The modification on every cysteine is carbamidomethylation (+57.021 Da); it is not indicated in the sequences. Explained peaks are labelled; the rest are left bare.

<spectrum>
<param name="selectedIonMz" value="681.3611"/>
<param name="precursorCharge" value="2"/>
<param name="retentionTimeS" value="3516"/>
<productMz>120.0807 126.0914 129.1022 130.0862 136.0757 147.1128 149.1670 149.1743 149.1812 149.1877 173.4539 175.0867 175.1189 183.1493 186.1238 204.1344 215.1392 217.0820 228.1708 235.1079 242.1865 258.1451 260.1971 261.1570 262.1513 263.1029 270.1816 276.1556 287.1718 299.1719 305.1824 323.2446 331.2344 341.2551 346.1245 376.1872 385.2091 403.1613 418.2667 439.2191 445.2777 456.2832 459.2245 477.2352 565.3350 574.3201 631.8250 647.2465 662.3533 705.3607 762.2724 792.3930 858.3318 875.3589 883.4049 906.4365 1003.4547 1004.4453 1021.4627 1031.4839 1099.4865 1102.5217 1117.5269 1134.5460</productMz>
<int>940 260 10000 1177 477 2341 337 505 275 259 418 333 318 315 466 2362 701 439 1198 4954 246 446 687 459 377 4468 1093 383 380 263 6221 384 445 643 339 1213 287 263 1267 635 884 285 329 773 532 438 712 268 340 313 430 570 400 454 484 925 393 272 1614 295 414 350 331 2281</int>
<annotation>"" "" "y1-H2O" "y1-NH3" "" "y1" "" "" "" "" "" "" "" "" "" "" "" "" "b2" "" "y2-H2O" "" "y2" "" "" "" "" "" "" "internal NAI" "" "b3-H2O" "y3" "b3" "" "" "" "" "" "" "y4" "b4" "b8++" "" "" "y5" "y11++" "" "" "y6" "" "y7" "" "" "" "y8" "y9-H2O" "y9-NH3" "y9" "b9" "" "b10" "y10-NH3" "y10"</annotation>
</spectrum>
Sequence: VKLDNSMENAIK - 0.99
Mass error: +4.1 ppm
Observed mass: 1360.708 Da
Stretches of unproven order: none

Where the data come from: The sample was prepared from Fusobacterium nucleatum subsp. nucleatum ATCC 23726. Recorded for this sample: strain: ATCC 23726; material: cells; genome: NZ_CP028109.1. Peptides were produced with trypsin as the protease. Mass spectrometer Orbitrap Fusion, fragmentation HCD.